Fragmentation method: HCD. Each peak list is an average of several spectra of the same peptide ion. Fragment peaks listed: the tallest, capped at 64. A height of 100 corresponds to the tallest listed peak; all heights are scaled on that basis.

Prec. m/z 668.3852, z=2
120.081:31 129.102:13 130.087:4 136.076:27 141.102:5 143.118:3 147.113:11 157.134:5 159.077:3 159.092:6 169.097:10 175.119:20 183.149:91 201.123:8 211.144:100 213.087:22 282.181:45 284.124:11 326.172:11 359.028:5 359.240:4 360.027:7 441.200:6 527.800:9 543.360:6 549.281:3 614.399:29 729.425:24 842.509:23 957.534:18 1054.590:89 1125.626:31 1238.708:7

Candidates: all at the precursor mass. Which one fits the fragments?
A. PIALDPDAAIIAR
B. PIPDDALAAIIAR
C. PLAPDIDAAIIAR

C
Totals of matched b and y ions: 11 for A, 7 for B and 13 for C.

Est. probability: 99%
Marked peaks: AP-CO internal = 141.102, AP internal = 169.097, y1 = 175.119, a2 = 183.149, b2 = 211.144, PD internal = 213.087, b3 = 282.181, APD internal = 284.124, PDI internal = 326.172, y3 = 359.240, PDID internal = 441.200, y10^2+ = 527.800, y5 = 543.360, y6 = 614.399, y7 = 729.425, y8 = 842.509, y9 = 957.534, y10 = 1054.590, y11 = 1125.626, y12 = 1238.708